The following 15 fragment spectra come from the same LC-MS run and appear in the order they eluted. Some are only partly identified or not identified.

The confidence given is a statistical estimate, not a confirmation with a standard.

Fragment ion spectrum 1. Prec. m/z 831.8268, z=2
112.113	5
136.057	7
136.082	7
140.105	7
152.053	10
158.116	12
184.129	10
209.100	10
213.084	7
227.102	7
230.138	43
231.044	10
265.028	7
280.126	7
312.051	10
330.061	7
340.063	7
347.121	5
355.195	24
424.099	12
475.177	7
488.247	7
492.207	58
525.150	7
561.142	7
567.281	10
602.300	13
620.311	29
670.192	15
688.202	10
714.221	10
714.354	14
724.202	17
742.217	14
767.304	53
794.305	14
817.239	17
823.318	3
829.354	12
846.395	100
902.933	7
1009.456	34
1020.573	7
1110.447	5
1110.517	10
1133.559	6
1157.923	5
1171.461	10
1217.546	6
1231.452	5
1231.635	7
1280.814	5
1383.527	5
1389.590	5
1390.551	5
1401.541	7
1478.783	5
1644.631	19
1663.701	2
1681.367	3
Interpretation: SGC[Glutathione]TYPEKPDFN, 0.85; something else, 0.15
PTMs: glutathionylation on C3
Precursor error: +3.2 ppm
Explained intensity: 42%
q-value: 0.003
Neutral mass: 1661.639 Da
Order not fixed by the main ion series: S1-C3, P6-E7, P9-D10, F11-N12
What each peak is:
280.126	y2
355.195	PEK internal
475.177	y4-17
488.247	KPDF internal
492.207	y4
525.150	a3
602.300	y5-18
620.311	y5
817.239	b5
823.318	p-17^2
846.395	y7
1009.456	y8
1110.517	y9
1171.461	b8
1383.527	b10

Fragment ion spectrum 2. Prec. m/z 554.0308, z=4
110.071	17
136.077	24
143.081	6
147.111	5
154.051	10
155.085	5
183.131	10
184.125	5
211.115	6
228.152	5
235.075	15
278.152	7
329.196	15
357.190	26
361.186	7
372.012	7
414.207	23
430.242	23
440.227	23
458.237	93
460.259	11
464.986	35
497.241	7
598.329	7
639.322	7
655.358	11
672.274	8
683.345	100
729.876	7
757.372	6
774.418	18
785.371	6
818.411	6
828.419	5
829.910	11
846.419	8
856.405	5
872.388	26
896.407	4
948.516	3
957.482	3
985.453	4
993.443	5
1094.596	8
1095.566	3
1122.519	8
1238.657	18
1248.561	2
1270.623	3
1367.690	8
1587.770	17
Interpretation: RAETPAGYPC[Glutathione]IRPIHVK, 0.75; something else, 0.25
Neutral mass: 2212.094 Da
What each peak is:
110.071	Imm-H
136.077	Imm-Y
147.111	y1
211.115	b2-17
278.152	b5^2
329.196	a3
357.190	b3
430.242	a4
440.227	b4-18
458.237	b4
464.986	y14^4
497.241	y15^4
683.345	b7
757.372	y10-17^2
818.411	a8
829.910	y12^2
846.419	b8
985.453	PC[Glutathione]IRPI internal
1270.623	y8
1367.690	y9
1587.770	y11

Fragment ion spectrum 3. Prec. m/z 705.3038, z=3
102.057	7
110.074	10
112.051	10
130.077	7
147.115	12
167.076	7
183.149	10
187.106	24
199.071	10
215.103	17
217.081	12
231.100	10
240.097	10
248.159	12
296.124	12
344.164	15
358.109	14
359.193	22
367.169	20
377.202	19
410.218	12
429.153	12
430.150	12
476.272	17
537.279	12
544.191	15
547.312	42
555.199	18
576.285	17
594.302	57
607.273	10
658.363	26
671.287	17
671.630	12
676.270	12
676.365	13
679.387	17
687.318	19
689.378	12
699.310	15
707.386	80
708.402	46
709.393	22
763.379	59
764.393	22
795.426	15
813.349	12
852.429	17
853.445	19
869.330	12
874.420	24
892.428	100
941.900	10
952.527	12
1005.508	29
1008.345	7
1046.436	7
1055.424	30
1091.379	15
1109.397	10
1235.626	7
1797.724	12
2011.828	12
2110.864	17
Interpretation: DVQQC[Glutathione]ETIESEAVETK, 0.85; something else, 0.15
PTMs: glutathionylation on C5
Precursor error: +3.2 ppm
Explained intensity: 37%
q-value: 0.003
Neutral mass: 2112.890 Da
Order not fixed by the main ion series: D1-V2, Q3-E6, S10-E11
What each peak is:
102.057	Imm-E
147.115	y1
187.106	a2
215.103	b2
248.159	y2
359.193	y3-18
377.202	y3
476.272	y4
547.312	y5
699.310	p-18^3
763.379	y7
813.349	y12-18^2
874.420	y8-18
892.428	y8
941.900	y14-17^2
1005.508	y9
1008.345	b6
1091.379	b7-18
1109.397	b7

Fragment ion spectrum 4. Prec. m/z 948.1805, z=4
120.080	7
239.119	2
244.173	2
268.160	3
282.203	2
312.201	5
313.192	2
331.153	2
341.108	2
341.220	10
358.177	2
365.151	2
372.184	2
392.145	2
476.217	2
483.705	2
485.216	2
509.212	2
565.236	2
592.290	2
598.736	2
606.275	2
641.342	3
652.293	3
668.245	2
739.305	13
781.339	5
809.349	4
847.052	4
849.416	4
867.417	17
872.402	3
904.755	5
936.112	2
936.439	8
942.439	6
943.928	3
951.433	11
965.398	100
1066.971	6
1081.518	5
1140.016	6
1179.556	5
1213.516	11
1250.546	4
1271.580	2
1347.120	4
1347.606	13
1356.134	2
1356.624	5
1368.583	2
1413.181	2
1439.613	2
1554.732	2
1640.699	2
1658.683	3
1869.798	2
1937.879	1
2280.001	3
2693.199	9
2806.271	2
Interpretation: DYHDHIGLPYM[Oxidation]NSVGTADEFFLATIPESSGS[Phospho]PPK at M+1, 0.85; something else, 0.15
PTMs: oxidation on M11 and phosphorylation on S31
Explained intensity: 69%
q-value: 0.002
Neutral mass: 3788.693 Da (M+1 peak)
Order not fixed by the main ion series: D1-H5, G7-L8, P9-Y10, M11-F21, A23-T24, P26-E27, G30-S31, P32-K34
What each peak is:
120.080	Imm-F
341.220	y3
392.145	DEF internal
476.217	b8^2
565.236	y5
606.275	b10^2
668.245	b5
739.305	y7
781.339	b6
809.349	b21^3
847.052	b22^3
867.417	y9-98
942.439	y17-18^2
951.433	b8
965.398	y9
1213.516	b21^2
1250.546	y12
1347.120	b24-18^2
1347.606	b24-17^2
1356.134	b24^2
1356.624	b24^2+i
1640.699	b14-18
1869.798	b17-18
2693.199	b24-18
2806.271	b25-18

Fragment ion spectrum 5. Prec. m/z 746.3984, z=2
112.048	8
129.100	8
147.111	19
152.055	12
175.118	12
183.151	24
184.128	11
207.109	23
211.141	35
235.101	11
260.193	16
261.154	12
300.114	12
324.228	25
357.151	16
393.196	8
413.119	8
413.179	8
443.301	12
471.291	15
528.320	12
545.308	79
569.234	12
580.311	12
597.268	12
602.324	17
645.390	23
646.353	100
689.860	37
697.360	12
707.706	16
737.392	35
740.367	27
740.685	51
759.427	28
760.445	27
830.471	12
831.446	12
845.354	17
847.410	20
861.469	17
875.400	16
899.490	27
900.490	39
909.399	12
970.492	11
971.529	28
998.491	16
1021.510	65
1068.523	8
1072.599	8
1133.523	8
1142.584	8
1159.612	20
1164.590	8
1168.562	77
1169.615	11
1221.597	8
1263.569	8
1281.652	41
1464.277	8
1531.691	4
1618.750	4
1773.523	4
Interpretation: LPLFGCTDSAQVLK, 0.99
PTMs: none
Precursor error: +1.3 ppm
Explained intensity: 37%
Neutral mass: 1490.782 Da
Order not fixed by the main ion series: T7-D8, S9-Q11
What each peak is:
129.100	y1-18
147.111	y1
183.151	a2
211.141	b2
260.193	y2
324.228	b3
443.301	a4
471.291	b4
528.320	b5
645.390	y6
689.860	y13^2
737.392	p-18^2
847.410	b8
861.469	y8
1021.510	y10
1133.523	b11
1168.562	y11
1281.652	y12

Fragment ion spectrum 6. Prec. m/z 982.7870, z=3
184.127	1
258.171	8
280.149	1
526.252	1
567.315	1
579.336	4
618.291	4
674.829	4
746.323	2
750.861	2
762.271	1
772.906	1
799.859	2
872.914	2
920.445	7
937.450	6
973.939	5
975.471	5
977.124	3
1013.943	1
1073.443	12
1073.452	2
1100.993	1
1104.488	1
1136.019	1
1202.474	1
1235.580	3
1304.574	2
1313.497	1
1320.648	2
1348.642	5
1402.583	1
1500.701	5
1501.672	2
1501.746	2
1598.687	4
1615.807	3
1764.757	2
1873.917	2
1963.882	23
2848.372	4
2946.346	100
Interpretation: PSAPLTSHEPAM[Oxidation]IPVAEEPDDS[Phospho]PIHGR, 0.85; PSAPLTSHEP[Oxidation]AMIPVAEEPDDS[Phospho]PIHGR, 0.05
PTMs: oxidation on M12 and phosphorylation on S22
Precursor error: +4.2 ppm
Explained intensity: 77%
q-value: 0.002
Neutral mass: 2945.339 Da
Order not fixed by the main ion series: P1-T6, S7-E9, P10-M12, P14-V15, P19-D21, P23-R27
What each peak is for the leading candidate:
526.252	PVAEE internal
567.315	b6
579.336	y5
618.291	b12^2
674.829	b13^2
746.323	y6
750.861	y14-98^2
772.906	b15^2
799.859	y14^2
920.445	b9
937.450	b18^2
975.471	y9-98
977.124	p-17^3
1013.943	y18^2
1073.443	y9
1100.993	b21^2
1104.488	y10-98
1202.474	y10
1235.580	b12
1304.574	y12-98
1313.497	y11-18
1348.642	b13
1402.583	y12
1500.701	y14-98
1598.687	y14
1615.807	b16
1873.917	b18
2946.346	p

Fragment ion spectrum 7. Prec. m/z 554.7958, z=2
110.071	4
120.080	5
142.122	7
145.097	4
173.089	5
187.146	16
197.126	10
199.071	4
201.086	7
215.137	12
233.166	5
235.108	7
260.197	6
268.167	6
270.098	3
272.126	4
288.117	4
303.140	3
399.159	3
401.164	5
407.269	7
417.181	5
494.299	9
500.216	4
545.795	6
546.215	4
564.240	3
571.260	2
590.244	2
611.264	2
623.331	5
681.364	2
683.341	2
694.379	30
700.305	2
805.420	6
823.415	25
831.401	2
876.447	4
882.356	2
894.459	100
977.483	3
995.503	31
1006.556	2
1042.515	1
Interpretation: LTAEAESFLK, 0.99
PTMs: none
Precursor error: -3.7 ppm
Explained intensity: 81%
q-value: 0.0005
Neutral mass: 1107.577 Da
Order not fixed by the main ion series: L9-K10
What each peak is:
120.080	Imm-F
187.146	a2
197.126	b2-18
201.086	AE internal
215.137	b2
235.108	SF internal
260.197	y2
268.167	b3-18
272.126	AEA internal
288.117	AES internal
401.164	AEAE internal
407.269	y3
494.299	y4
545.795	p-18^2
623.331	y5
694.379	y6
805.420	y7-18
823.415	y7
831.401	b8-18
876.447	y8-18
894.459	y8
977.483	y9-18
995.503	y9

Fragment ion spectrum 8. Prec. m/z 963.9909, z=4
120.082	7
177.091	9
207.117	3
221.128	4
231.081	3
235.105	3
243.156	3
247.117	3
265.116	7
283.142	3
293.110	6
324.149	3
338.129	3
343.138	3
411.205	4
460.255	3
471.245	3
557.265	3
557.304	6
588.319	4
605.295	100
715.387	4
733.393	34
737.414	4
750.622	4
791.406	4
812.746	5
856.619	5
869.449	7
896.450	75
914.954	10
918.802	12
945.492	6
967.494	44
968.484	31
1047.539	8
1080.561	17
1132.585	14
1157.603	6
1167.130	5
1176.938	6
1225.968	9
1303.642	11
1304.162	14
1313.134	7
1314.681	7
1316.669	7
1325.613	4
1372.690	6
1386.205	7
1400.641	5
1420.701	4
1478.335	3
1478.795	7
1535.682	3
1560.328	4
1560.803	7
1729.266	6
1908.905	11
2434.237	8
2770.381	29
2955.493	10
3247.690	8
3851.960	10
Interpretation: EYPN[Deamidated]AFIRIIGFDNTRQVQC[Carbamidomethyl]ISFIAYKPPSFTG at M+2, 0.60; EYPNAFIRIIGFDN[Deamidated]TRQVQC[Carbamidomethyl]ISFIAYKPPSFTG at M+2, 0.15; something else, 0.25
Neutral mass: 3851.934 Da (M+2 peak)
What each peak is for the leading candidate:
120.082	Imm-F
177.091	y2
265.116	a2
293.110	b2
460.255	AYKP internal
605.295	y6
715.387	y7-18
733.393	y7
896.450	y8
967.494	y9
1132.585	b19^2
1157.603	y20^2
1303.642	b22-18^2
1314.681	y12
1386.205	b23^2
2955.493	b25

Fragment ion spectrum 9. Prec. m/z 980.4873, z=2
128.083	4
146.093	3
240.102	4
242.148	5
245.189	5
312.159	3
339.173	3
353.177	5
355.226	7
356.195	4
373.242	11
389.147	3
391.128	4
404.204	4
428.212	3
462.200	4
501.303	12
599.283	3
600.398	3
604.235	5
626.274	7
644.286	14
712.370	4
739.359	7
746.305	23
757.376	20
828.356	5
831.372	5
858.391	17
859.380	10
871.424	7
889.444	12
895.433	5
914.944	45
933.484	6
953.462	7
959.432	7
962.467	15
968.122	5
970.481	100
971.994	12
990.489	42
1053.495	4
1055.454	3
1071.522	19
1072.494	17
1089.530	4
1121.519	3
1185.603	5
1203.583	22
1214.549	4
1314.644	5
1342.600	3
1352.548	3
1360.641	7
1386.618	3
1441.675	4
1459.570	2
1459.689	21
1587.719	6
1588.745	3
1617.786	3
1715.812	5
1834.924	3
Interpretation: DTLGQEINVTC[Carbamidomethyl]EVQQLL, 0.99
PTMs: carbamidomethylation on C11
Precursor error: -0.9 ppm
Explained intensity: 59%
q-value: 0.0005
Neutral mass: 1958.960 Da
Order not fixed by the main ion series: D1-E6, C11-V13
What each peak is:
242.148	QL internal
245.189	y2
312.159	b3-18
373.242	y3
389.147	C[Carbamidomethyl]EV internal
391.128	TC[Carbamidomethyl]E internal
428.212	LGQE internal
501.303	y4
626.274	b6-18
644.286	b6
739.359	b7-18
757.376	b7
871.424	b8
889.444	y7
953.462	b9-17
970.481	b9
971.994	p-17^2
990.489	y8
1071.522	b10
1185.603	y10-18
1203.583	y10
1214.549	b11-17
1342.600	b12-18
1441.675	b13-18
1459.689	b13
1587.719	b14
1715.812	b15

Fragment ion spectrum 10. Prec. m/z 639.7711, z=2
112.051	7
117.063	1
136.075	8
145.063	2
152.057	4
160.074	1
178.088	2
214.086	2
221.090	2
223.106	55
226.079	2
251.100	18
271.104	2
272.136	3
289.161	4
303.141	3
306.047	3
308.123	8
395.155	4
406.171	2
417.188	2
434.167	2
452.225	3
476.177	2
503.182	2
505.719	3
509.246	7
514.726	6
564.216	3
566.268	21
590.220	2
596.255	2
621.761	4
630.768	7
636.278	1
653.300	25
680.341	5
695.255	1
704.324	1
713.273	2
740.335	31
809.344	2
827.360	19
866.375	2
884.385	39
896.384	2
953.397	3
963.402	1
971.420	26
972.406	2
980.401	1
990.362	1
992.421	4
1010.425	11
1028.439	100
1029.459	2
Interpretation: no peptide assigned
Neutral mass: 1277.528 Da

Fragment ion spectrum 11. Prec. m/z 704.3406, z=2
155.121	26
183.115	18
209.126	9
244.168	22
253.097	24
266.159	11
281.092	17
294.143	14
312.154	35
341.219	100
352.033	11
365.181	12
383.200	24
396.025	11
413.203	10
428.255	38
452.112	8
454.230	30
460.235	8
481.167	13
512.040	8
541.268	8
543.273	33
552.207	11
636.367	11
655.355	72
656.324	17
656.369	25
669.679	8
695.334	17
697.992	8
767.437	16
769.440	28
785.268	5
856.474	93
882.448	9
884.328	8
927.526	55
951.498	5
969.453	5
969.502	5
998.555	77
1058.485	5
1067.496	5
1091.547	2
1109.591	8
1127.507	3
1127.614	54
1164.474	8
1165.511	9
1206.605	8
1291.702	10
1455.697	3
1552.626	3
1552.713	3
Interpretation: S[Phospho]IEAASLLDSPPK, 0.99
PTMs: phosphorylation on S1
Precursor error: -2.0 ppm
Explained intensity: 78%
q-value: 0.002
Neutral mass: 1406.667 Da
Order not fixed by the main ion series: S1-I2, P12-K13
What each peak is:
183.115	b2-98
244.168	y2
253.097	a2
281.092	b2
312.154	b3-98
341.219	y3
383.200	b4-98
413.203	LDSP internal
428.255	y4
454.230	b5-98
481.167	b4
541.268	b6-98
543.273	y5
552.207	b5
655.355	p-98^2
656.369	y6
695.334	p-18^2
767.437	b8-98
769.440	y7
856.474	y8
882.448	b9-98
927.526	y9
969.502	b10-98
998.555	y10
1109.591	y11-18
1127.614	y11

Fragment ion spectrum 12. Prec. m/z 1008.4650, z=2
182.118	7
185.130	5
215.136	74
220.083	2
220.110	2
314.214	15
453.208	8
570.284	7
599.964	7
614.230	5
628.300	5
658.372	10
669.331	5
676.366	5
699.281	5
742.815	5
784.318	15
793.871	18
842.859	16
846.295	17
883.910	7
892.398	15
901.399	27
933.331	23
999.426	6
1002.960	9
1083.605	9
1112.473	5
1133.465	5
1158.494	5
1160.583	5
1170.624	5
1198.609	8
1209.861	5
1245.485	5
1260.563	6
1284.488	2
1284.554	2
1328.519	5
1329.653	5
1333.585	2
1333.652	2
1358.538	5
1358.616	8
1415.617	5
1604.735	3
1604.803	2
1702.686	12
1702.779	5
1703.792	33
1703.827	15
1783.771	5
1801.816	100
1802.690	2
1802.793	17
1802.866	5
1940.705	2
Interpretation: S[Phospho]PHSVEESPQSLGSTVVPV, 0.60; SPHS[Phospho]VEESPQSLGSTVVPV, 0.15; something else, 0.25
Neutral mass: 2014.915 Da
What each peak is for the leading candidate:
215.136	y2
453.208	HSVE internal
570.284	PQSLGS internal
614.230	b11-18^2
658.372	y7
699.281	b13-18^2
742.815	b14-18^2
842.859	b16-18^2
846.295	b7
892.398	b17-18^2
901.399	b17^2
933.331	b8
1083.605	y11
1170.624	y12
1245.485	b11
1260.563	b12-98
1358.538	b12
1604.735	b16-98
1703.827	b17-98
1783.771	b17-18
1801.816	b17

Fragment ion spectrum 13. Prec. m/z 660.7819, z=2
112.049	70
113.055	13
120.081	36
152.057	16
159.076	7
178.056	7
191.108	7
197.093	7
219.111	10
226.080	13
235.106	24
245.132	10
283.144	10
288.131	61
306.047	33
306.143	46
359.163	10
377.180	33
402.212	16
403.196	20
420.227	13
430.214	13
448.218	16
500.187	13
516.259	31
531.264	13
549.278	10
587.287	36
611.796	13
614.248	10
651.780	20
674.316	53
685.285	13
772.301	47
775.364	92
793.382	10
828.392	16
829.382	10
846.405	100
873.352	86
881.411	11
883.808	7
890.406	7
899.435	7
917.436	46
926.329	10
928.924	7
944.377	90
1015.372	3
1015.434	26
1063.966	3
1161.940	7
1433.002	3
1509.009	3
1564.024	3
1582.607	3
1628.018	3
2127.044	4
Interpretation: ASFAATSANSAS[Phospho]R, 0.85; ASFAATSANS[Phospho]ASR, 0.15
PTMs: phosphorylation on S12
Precursor error: -1.1 ppm
Explained intensity: 72%
Neutral mass: 1319.549 Da
Order not fixed by the main ion series: A1-S2, S7-N9, S10-R13
What each peak is for the leading candidate:
120.081	Imm-F
159.076	b2
219.111	FA internal
235.106	SF internal
288.131	b3-18
306.143	b3
377.180	b4
402.212	y4-98
430.214	b5-18
448.218	b5
500.187	y4
516.259	y5-98
531.264	b6-18
587.287	y6-98
611.796	p-98^2
651.780	p-18^2
674.316	y7-98
772.301	y7
775.364	y8-98
846.405	y9-98
873.352	y8
890.406	b10-18
917.436	y10-98
944.377	y9
1015.434	y10

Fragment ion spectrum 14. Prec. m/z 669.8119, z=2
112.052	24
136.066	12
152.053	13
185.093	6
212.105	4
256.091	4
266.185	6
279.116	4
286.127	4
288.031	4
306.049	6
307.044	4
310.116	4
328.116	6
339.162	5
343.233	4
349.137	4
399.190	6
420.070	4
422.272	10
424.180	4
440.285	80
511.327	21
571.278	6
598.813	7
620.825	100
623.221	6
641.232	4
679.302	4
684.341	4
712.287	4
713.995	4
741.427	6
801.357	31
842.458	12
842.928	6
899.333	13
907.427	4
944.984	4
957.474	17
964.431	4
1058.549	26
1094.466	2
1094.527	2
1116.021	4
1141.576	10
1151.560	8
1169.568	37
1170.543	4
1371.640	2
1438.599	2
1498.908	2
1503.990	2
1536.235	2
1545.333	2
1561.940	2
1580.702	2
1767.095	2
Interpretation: VT[Phospho]TDTTEAPPVK, 0.95
PTMs: phosphorylation on T2
Precursor error: -1.7 ppm
Explained intensity: 58%
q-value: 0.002
Neutral mass: 1337.609 Da
Order not fixed by the main ion series: V1-T2, T6-E7, P10-K12
What each peak is:
343.233	y3
399.190	b4-98
422.272	y4-18
440.285	y4
511.327	y5
620.825	p-98^2
741.427	y7
801.357	b8-98
842.458	y8
899.333	b8
957.474	y9
1058.549	y10
1094.527	b11-98
1141.576	y11-98

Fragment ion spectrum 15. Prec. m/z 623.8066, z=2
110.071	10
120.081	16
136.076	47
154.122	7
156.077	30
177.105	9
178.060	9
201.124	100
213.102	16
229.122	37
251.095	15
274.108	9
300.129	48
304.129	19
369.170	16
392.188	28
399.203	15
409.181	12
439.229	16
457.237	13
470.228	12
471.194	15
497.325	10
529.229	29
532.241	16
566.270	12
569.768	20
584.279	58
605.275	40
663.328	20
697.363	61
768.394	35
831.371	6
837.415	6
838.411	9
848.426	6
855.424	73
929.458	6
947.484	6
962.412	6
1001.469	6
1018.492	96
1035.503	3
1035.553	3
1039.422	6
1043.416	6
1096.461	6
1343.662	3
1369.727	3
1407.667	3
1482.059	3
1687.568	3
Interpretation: DIYSALNAVSGH, 0.99
PTMs: none
Precursor error: -0.3 ppm
Explained intensity: 71%
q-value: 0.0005
Neutral mass: 1245.599 Da
Order not fixed by the main ion series: D1-I2
What each peak is:
110.071	Imm-H
136.076	Imm-Y
156.077	y1
201.124	a2
213.102	y2
229.122	b2
300.129	y3
392.188	b3
399.203	y4
470.228	y5
532.241	b5-18
566.270	y6-18
584.279	y6
663.328	b6
697.363	y7
768.394	y8
837.415	y9-18
838.411	y9-17
848.426	b8
855.424	y9
929.458	b9-18
947.484	b9
1001.469	y10-17
1018.492	y10

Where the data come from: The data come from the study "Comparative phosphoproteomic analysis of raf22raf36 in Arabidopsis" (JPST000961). Organism(s): Arabidopsis thaliana. The study examines how the Raf-like kinases Raf36 and Raf22, which act downstream of SnRK2 kinases, shape abscisic acid (ABA) signalling in Arabidopsis. Phosphoproteomes of wild-type and raf22raf36-1 double mutant plants were compared to find proteins phosphorylated downstream of these kinases. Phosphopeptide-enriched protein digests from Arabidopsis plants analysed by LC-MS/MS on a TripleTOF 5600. enzyme=trypsin. Spectrometer: TripleTOF 5600.